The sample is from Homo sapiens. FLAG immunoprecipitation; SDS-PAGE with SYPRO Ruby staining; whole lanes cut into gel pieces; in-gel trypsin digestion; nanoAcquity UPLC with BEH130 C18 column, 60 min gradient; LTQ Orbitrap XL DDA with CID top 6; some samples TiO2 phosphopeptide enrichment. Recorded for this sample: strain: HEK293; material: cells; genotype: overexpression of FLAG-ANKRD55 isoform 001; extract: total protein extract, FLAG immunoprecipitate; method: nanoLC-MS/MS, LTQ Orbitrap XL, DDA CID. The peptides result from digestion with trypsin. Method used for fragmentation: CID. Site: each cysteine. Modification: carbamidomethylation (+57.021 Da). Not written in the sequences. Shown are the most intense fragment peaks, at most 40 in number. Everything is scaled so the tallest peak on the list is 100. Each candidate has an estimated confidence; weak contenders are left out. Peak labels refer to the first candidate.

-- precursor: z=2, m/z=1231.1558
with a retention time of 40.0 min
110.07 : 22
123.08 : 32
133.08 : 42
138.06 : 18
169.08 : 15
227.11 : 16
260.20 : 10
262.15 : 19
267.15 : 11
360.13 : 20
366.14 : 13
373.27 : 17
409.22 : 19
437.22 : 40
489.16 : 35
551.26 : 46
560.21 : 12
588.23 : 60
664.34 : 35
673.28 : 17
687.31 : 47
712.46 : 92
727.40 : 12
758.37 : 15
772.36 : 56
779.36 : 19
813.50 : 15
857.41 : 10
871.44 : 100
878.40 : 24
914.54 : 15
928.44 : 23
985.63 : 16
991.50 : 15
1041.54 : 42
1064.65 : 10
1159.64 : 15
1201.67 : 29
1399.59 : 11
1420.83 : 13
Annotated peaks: 260.20 y2; 489.16 int PDM[Oxidation]E; 673.28 b6; 712.46 y6; 772.36 b7; 813.50 y7; 871.44 b8; 928.44 b9; 1041.54 b10; 1159.64 y11
Best candidate: ALPDM[Oxidation]EVVGLNFSSATTPELLLK
Reliability: 90%
Lower-ranked matches: n/a
PTMs: oxidation on M5
Monoisotopic mass: 2460.2822 Da
Precursor mass error: +6.0 ppm
Explained intensity: 38%
Cleavages seen: 9 of 22
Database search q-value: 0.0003
Source protein: Cytoplasmic dynein 1 heavy chain 1 (DYNC1H1, Q14204)
Location: 2611-2633
Organism: Homo sapiens
Neutral mass: 2460.297 Da